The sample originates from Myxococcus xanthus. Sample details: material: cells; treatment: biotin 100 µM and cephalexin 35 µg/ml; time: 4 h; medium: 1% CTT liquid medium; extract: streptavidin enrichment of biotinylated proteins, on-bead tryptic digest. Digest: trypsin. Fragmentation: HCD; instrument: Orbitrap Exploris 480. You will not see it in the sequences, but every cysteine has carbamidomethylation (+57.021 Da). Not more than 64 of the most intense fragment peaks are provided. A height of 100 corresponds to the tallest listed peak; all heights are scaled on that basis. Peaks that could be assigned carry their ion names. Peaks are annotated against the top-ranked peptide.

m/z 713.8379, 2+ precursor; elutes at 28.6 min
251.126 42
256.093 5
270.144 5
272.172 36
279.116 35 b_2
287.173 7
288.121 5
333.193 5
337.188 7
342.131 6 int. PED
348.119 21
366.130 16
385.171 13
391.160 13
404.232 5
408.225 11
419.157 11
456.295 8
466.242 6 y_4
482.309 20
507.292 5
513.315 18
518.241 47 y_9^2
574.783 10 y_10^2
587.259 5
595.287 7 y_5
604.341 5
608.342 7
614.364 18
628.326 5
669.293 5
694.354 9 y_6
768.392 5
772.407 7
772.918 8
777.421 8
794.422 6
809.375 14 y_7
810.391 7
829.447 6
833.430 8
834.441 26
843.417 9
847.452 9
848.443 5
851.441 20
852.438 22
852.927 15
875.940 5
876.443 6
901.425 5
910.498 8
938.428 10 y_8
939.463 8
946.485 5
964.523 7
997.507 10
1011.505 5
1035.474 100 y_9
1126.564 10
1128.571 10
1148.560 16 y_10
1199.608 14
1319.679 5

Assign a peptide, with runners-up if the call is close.
1) FMLPEDVESGFR, 99%
Further peaks fit a co-eluting peptide: GTGVISAEDAIEYGYTGPALR/3 at m/z 714.02, with y_4 456.295, y_5 513.315, y_6 614.364, y_7 777.421, b_10 901.425, y_9 997.507